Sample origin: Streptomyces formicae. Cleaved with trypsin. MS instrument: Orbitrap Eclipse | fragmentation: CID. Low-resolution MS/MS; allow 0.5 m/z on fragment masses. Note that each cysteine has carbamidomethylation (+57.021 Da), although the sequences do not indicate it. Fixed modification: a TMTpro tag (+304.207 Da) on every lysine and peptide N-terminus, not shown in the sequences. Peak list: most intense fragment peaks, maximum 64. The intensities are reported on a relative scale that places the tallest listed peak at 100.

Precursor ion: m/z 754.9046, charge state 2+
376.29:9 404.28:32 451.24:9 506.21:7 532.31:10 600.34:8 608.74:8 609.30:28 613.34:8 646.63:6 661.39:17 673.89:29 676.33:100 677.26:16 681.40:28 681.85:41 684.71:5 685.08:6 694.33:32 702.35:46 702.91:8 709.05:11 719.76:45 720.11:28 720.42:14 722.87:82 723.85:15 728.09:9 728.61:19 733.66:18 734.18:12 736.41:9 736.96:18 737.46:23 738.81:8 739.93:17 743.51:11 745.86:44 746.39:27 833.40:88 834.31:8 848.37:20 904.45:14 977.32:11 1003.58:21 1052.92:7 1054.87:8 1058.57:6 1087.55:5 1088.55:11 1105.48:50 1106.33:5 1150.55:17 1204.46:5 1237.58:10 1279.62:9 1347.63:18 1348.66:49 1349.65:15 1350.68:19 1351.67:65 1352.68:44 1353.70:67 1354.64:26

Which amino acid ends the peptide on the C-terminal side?
Arginine [R].

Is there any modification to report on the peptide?
No reportable modification.

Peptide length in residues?
Residue count: 11.

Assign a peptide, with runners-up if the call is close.
VQEGDAVFSPR
Assignment confidence: very strong

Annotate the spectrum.
506.21 → y4
676.33 → y6
848.37 → y8
977.32 → y9
1105.48 → y10
404.28 → b1
532.31 → b2
661.39 → b3
833.40 → b5
904.45 → b6
1003.58 → b7
1150.55 → b8
1237.58 → b9
1087.55 → y10-H2O
376.29 → a1
745.86 → precursor-H2O²⁺
677.26 → y6 iso1
834.31 → b5 iso1
1106.33 → y10 iso1